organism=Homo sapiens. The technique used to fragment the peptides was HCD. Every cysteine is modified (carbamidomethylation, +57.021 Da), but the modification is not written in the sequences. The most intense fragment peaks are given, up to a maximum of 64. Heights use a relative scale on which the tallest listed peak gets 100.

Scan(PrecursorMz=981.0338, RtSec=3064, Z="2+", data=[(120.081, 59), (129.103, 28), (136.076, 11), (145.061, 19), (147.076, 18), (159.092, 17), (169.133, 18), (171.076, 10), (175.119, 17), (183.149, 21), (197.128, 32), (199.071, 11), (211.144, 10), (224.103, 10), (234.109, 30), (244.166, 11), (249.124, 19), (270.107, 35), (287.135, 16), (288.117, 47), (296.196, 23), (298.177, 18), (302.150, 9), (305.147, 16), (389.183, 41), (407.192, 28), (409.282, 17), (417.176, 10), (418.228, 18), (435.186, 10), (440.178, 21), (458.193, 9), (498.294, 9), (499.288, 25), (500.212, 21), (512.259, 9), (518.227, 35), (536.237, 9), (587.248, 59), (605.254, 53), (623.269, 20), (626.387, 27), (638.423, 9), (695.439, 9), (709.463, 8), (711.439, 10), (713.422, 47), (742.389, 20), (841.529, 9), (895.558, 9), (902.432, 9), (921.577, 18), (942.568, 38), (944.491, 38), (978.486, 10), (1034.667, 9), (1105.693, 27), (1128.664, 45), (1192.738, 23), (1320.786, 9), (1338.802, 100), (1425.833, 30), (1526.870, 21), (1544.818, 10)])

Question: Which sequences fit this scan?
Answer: ESAFTSPISVTKPVVLASGA [0.99]

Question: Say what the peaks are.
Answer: 1338.802 (y14), 120.081 (Imm-F), 605.254 (b6-H2O), 288.117 (b3), 713.422 (y8), 1128.664 (y12), 942.568 (y10), 518.227 (b5-H2O), 270.107 (b3-H2O), 197.128 (int PV), 234.109 (y3), 1425.833 (y15), 407.192 (a4), 626.387 (int PISVTK), 499.288 (y6-H2O), 296.196 (int PVV), 183.149 (int PI-CO), 1526.870 (y16), 623.269 (b6), 249.124 (int FT), 145.061 (int SG), 169.133 (int PV-CO), 298.177 (int SPI), 147.076 (y2), 418.228 (y5), 409.282 (int PVVL), 287.135 (y4-H2O), 305.147 (y4), 199.071 (b2-H2O), 417.176 (b4-H2O), 435.186 (b4), 211.144 (int PI), 1320.786 (y14-H2O), 498.294 (int PISVT), 902.432 (b9-H2O), 536.237 (b5)

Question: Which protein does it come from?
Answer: Vasculin-like protein 1 (GPBP1L1, Q9HC44), residues 269 to 288.

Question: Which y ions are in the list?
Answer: y2, y3, y4, y5, y8, y10, y12, y14, y15 and y16.

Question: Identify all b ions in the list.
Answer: b3, b4, b5 and b6.